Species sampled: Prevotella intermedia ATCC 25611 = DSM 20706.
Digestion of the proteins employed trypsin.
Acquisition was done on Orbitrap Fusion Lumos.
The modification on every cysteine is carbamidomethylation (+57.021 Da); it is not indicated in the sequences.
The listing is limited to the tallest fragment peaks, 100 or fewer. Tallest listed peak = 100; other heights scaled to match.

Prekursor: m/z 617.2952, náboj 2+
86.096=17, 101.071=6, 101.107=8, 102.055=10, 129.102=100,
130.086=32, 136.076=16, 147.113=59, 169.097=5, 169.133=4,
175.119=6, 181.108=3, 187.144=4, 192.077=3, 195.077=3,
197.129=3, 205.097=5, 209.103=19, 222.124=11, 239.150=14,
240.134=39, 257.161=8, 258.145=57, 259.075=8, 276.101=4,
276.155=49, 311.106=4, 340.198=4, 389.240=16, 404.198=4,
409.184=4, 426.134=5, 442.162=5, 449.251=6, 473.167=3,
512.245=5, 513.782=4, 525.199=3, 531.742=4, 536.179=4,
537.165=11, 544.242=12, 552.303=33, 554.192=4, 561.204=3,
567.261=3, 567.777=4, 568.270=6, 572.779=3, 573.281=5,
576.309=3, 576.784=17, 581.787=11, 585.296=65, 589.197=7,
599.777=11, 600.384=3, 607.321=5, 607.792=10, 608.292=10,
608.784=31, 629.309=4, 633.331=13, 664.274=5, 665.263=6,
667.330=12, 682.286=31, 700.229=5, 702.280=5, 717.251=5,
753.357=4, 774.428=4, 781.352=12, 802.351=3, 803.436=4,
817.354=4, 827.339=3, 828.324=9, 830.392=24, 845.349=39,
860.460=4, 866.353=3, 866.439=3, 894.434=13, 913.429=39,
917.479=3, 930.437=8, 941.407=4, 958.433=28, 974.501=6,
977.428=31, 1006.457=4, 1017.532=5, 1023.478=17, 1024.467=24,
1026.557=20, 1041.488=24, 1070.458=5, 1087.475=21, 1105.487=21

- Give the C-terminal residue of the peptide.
  Lysine [K].

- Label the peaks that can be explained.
  147.113 = y1 +K, 276.155 = y2 +E, 389.240 = y3 +I, 552.303 = y4 +Y, 667.330 = y5 +D, 830.392 = y6 +Y, 977.428 = y7 +M(+15.99), 1105.487 = y8 +Q, 257.161 = b2 +KQ, 404.198 = b3 +M(+15.99), 567.261 = b4 +Y, 682.286 = b5 +D, 845.349 = b6 +Y, 958.433 = b7 +I, 1087.475 = b8 +E, 544.242 = b8^2, 129.102 = y1-H2O, 130.086 = y1-NH3, 258.145 = y2-H2O, 913.429 = y7-CH4SO, 1041.488 = y8-CH4SO, 239.150 = b2-H2O, 240.134 = b2-NH3, 340.198 = b3-CH4SO, 664.274 = b5-H2O, 665.263 = b5-NH3, 781.352 = b6-CH4SO, 827.339 = b6-H2O, 828.324 = b6-NH3, 894.434 = b7-CH4SO, 941.407 = b7-NH3, 1023.478 = b8-CH4SO, 1070.458 = b8-NH3, 101.107 = a1, 817.354 = a6, 930.437 = a7, 585.296 = precursor-CH4SO^2, 608.292 = precursor-H2O^2, 608.784 = precursor-NH3^2, 276.101 = int. QM(+15.99), 311.106 = int. M(+15.99)Y, 426.134 = int. M(+15.99)YD, 442.162 = int. YDY, 554.192 = int. QM(+15.99)YD, 589.197 = int. M(+15.99)YDY, 86.096 = L/I immonium, 101.071 = Q immonium, 102.055 = E immonium, 136.076 = Y immonium

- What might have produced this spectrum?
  {"KQM(+15.99)YDYIEK": "99%"}

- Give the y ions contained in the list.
  y1, y2, y3, y4, y5, y6, y7 and y8.

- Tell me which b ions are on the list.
  b2, b3, b4, b5, b6, b7 and b8.

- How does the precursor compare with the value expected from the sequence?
  The theoretical value, m/z 617.2946, yields a relative error of +0.9 ppm.

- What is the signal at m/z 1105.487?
  m/z 1105.487 is due to y8, that is, the last 8 residues (QMYDYIEK), charge 1+.